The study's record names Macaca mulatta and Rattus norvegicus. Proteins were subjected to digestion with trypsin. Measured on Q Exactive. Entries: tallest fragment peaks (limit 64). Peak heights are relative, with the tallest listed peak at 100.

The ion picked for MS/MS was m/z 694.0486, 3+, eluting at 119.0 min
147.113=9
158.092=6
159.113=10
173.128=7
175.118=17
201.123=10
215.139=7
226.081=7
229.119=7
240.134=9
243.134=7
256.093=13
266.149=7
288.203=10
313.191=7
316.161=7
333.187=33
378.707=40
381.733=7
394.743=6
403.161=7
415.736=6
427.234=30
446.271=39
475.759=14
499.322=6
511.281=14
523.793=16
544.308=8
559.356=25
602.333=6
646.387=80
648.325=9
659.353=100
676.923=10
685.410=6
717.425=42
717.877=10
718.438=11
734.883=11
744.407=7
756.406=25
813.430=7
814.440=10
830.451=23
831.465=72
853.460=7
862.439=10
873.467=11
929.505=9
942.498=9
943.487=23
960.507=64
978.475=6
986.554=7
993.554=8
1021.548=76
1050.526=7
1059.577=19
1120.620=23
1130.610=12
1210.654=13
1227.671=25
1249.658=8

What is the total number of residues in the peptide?
21 residues in total.

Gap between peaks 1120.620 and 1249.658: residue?
The peaks are 129.038 apart, matching glutamate (E) with residue mass 129.043.

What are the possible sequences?
KGTVLCGPPPAVENASLIGTR (prob. 0.99)

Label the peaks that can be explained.
158.092	y1-NH3
173.128	int TV-CO
175.118	y1
201.123	int TV
229.119	int VE
266.149	int PPA
316.161	y3-NH3
333.187	y3
378.707	b8++
427.234	b9++
446.271	y4
475.759	b10++
499.322	b5
511.281	b11++
559.356	y5
602.333	b6
646.387	y6
659.353	b7
717.425	y7
717.877	b15++
756.406	b8
814.440	y8-NH3
831.465	y8
853.460	b9
942.498	y9-H2O
943.487	y9-NH3
960.507	y9
993.554	a11
1021.548	b11
1059.577	y10
1120.620	b12
1130.610	y11
1227.671	y12
1249.658	b13